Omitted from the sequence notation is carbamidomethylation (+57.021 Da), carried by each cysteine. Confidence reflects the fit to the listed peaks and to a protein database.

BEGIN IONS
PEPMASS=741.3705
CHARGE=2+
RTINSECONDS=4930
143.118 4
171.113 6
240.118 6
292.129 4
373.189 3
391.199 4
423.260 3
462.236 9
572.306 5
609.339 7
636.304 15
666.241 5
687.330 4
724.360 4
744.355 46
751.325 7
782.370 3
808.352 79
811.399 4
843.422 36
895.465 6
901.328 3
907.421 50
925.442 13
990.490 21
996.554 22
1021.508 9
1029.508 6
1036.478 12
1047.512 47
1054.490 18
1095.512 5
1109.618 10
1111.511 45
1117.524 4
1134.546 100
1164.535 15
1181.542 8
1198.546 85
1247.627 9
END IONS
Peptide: VAISGFVGDNM[Oxidation]VEK
ID confidence: 0.99
Chemical formula: C64H104N16O22S
Theoretical neutral mass: 1480.7232 Da
Matched intensity: 80%
Backbone bonds with an ion: 8 of 13
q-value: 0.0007
Peak identities:
636.304 y5
751.325 y6
808.352 y7
907.421 y8
1054.490 y9
1111.511 y10
1198.546 y11
171.113 b2
572.306 y5-CH4SO
687.330 y6-CH4SO
744.355 y7-CH4SO
843.422 y8-CH4SO
990.490 y9-CH4SO
1036.478 y9-H2O
1047.512 y10-CH4SO
1134.546 y11-CH4SO
1247.627 y12-CH4SO
143.118 a2
292.129 SGF internal
391.199 SGFV internal

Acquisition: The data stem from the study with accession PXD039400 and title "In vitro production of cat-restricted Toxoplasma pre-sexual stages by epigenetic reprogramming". Organisms in this study: Homo sapiens and Toxoplasma gondii RH. Sample conditions: strain: RH AP2XII-1 mAID / AP2XI-2 mAID; material: infected human foreskin fibroblast cells; genotype: AP2XII-1 and AP2XI-2 conditional double knockdown (auxin-inducible degron); treatment: indole-3-acetic acid (AP2 depletion); time: 48 h; medium: DMEM with 10% fetal bovine serum. The enzyme used for digestion was trypsin. Instrument for these spectra: Q Exactive HF.